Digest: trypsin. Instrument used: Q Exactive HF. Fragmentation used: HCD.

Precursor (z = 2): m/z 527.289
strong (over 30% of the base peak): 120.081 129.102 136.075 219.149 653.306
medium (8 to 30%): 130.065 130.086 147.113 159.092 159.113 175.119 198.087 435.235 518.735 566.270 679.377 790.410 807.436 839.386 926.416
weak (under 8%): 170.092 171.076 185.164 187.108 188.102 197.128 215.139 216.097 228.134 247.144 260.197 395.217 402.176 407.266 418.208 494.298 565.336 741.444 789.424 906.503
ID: FVQNASFLK - 99%
Monoisotopic mass: 1052.5655 Da
Precursor neutral mass: 1052.563 Da
Termini: one end was not made by the enzyme
Residues the ladder does not order: none
Fragment matches: 120.081 (imm(F)), 129.102 (y_1-H2O+), 130.086 (y_1-NH3+), 147.113 (y_1+), 219.149 (a_2+), 228.134 (int. VQ), 247.144 (b_2+), 260.197 (y_2+), 395.217 (y_7-H2O++), 407.266 (y_3+), 494.298 (y_4+), 565.336 (y_5+), 679.377 (y_6+), 789.424 (y_7-H2O+), 790.410 (y_7-NH3+), 807.436 (y_7+), 906.503 (y_8+)